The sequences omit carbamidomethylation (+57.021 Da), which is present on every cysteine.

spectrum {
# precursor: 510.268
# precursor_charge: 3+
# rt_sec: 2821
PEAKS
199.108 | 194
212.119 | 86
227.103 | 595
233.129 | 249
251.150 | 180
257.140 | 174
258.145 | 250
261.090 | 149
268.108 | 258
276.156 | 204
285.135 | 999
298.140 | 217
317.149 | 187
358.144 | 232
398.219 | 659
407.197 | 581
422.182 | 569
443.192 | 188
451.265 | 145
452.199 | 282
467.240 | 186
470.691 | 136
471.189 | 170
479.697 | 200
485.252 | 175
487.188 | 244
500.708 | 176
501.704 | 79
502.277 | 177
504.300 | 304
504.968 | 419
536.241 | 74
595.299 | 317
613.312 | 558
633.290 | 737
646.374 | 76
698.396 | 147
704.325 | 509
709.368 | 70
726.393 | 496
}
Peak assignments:
- y2 +EK, 276.156
- y3 +M, 407.197
- y4 +E, 536.241
- y5 +P, 633.290
- y5^2, 317.149
- y6 +A, 704.325
- b2 +FH, 285.135
- b3 +L, 398.219
- b4 +S, 485.252
- b5 +Q, 613.312
- b6 +L, 726.393
- y2-H2O, 258.145
- b4-H2O, 467.240
- b5-H2O, 595.299
- b6-NH3, 709.368
- a2, 257.140
- a6, 698.396
- PE-CO internal, 199.108
- PE internal, 227.103
- HL internal, 251.150
- EM internal, 261.090
- APE internal, 298.140
- PEM internal, 358.144
- PEME internal, 487.188
Peptide: FHLSQLVAPEMEK [firm, 99%]
Intensity explained: 70%; Backbone bonds with an ion: 10 of 12; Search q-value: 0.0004; Residues the ladder does not order: F1-H2, E12-K13

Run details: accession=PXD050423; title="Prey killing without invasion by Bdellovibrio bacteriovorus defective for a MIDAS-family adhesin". The digest was prepared with trypsin. Fragmentation: HCD; instrument: Q Exactive.